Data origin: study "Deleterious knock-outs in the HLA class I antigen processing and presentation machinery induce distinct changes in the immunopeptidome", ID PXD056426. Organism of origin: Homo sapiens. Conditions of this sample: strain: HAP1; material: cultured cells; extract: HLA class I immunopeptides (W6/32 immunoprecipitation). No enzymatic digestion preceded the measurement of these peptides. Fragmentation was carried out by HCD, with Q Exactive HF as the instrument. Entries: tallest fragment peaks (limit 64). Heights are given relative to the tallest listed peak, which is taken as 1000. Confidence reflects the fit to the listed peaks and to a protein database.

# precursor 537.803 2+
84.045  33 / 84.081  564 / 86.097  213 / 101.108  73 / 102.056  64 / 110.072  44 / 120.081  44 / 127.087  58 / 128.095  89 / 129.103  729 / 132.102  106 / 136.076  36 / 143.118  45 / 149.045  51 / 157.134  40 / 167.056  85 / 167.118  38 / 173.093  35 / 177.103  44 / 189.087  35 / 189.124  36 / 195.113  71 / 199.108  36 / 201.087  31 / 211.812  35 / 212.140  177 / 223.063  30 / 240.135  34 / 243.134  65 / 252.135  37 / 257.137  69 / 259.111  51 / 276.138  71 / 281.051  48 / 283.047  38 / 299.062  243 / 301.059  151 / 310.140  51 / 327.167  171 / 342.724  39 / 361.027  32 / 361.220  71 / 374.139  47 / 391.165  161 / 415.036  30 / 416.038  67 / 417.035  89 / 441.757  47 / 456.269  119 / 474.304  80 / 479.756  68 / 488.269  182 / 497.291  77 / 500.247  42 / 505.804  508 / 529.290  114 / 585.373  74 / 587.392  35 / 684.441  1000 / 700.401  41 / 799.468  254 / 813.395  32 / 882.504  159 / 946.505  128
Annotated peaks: 361.220 -> y3 | 474.304 -> y4 | 587.392 -> y5 | 684.441 -> y6 | 342.724 -> y6 2+ | 799.468 -> y7 | 946.505 -> y8 | 276.138 -> b2 | 391.165 -> b3 | 882.504 -> y8-CH4SO | 212.140 -> b2-CH4SO | 259.111 -> b2-NH3 | 327.167 -> b3-CH4SO | 374.139 -> b3-NH3 | 101.108 -> a1 | 505.804 -> parent-CH4SO 2+ | 529.290 -> parent-NH3 2+ | 84.081 -> imm. K-NH3 | 86.097 -> imm. L/I
Best match: KM[+15.9949]DPIISRV - secure
Elemental formula: C46H83N13O14S; Theoretical neutral mass: 1073.5903 Da; Explained intensity: 53%; Bonds covered: 6 of 8; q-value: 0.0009; Protein: Protein BTG2 (BTG2, P78543); Position in protein: 73-81; Measured neutral mass: 1073.591 Da; Stretches of unproven order: S7-V9